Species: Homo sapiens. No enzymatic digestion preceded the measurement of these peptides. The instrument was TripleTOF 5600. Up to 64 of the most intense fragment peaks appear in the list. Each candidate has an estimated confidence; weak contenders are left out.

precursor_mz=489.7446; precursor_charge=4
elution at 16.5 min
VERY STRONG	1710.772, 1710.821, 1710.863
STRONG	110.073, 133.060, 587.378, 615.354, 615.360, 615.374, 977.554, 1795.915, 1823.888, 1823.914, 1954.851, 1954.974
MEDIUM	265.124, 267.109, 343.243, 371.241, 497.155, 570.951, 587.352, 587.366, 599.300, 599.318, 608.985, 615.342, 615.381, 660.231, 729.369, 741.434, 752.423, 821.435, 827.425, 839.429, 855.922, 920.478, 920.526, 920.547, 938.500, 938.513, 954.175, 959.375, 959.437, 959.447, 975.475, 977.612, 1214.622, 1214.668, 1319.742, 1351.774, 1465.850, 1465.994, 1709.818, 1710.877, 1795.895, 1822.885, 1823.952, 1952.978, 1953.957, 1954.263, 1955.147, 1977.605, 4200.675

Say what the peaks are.
133.060 [y_1] | 371.241 [b_3] | 615.360 [b_5] | 752.423 [b_6] | 839.429 [b_7] | 938.513 [b_8] | 1214.668 [b_10] | 1710.821 [b_14] | 855.922 [b_14^2+] | 570.951 [b_14^3+] | 1823.914 [b_15] | 821.435 [b_7-H2O] | 920.526 [b_8-H2O] | 599.318 [b_10-NH3^2+] | 343.243 [a_3] | 587.366 [a_5] | 1795.915 [a_15] | 110.073 [immonium H]

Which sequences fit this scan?
RTLPFHSVIYHEDDIN - very high